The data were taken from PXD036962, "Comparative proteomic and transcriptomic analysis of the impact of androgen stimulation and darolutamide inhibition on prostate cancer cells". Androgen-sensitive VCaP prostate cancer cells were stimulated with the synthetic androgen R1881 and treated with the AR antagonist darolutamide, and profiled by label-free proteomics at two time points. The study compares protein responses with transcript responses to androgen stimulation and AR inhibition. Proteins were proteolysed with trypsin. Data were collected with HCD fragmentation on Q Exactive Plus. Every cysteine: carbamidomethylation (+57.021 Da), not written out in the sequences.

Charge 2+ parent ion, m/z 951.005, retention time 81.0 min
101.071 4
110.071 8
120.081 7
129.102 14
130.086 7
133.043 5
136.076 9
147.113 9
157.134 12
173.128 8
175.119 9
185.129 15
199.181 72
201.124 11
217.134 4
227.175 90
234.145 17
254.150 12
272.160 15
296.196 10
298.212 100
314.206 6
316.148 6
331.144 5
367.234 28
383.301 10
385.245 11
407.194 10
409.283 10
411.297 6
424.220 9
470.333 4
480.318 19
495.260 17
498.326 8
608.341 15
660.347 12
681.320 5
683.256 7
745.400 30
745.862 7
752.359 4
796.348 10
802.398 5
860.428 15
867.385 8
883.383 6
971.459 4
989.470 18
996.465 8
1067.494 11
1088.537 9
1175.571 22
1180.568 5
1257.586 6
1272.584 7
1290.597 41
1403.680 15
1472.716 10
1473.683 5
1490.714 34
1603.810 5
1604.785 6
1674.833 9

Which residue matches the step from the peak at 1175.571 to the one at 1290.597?
gap=115.026; residue=aspartate (D); residue mass=115.027

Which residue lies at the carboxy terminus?
K = lysine.

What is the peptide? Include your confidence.
- LIALSIDSVEDHLAW[+3.9949]SK [probable]

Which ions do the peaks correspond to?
[(110.071, "Imm-H"), (129.102, "y1-18"), (130.086, "y1-17"), (147.113, "y1"), (157.134, "internal IA-28"), (173.128, "internal LS-28"), (185.129, "internal IA"), (199.181, "a2"), (201.124, "internal LS"), (227.175, "b2"), (234.145, "y2"), (254.150, "internal ALS-18"), (272.160, "internal ALS"), (296.196, "internal LSI-18"), (298.212, "b3"), (314.206, "internal LSI"), (316.148, "internal SID"), (383.301, "a4"), (385.245, "internal IALS"), (407.194, "y3-17"), (411.297, "b4"), (424.220, "y3"), (470.333, "a5"), (480.318, "b5-18"), (495.260, "y4"), (498.326, "b5"), (608.341, "y5"), (745.400, "y6"), (745.862, "y13^2+"), (802.398, "y14^2+"), (860.428, "y7"), (971.459, "y8-18"), (989.470, "y8"), (1088.537, "y9"), (1175.571, "y10"), (1272.584, "y11-18"), (1290.597, "y11"), (1403.680, "y12"), (1472.716, "y13-18"), (1473.683, "y13-17"), (1490.714, "y13"), (1603.810, "y14"), (1674.833, "y15")]